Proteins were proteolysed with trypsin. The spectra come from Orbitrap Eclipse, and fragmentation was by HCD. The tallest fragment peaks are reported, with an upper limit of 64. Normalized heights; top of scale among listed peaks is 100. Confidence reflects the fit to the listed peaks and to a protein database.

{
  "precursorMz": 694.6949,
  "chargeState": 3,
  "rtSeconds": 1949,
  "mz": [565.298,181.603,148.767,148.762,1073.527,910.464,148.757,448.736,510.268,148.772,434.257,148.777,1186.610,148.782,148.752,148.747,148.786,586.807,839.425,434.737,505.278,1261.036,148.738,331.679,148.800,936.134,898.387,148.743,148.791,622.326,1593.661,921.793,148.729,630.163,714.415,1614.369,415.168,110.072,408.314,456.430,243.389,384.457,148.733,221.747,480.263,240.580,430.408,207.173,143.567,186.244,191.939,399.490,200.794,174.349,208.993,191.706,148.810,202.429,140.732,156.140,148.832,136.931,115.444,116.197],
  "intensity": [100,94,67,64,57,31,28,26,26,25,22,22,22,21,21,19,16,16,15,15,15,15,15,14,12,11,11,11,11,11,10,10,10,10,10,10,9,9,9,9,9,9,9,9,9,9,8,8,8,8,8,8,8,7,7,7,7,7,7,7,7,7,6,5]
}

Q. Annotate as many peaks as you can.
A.
- y4, 510.268
- y7 +ITD, 839.425
- y8 +A, 910.464
- y9 +Y, 1073.527
- y10 +I, 1186.610
- b1 +(tmtpro)-E, 434.257
- b2 +M, 565.298
- b5++ +PPH, 448.736
- b6++ +I, 505.278
- b7++ +Y, 586.807
- b8++ +A, 622.326
- imm. H, 110.072

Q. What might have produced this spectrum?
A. (tmtpro)-EMPPHIYAITDTAYR
Chance of being right: 0.99
Also possible: nothing close

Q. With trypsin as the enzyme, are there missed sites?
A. It has none.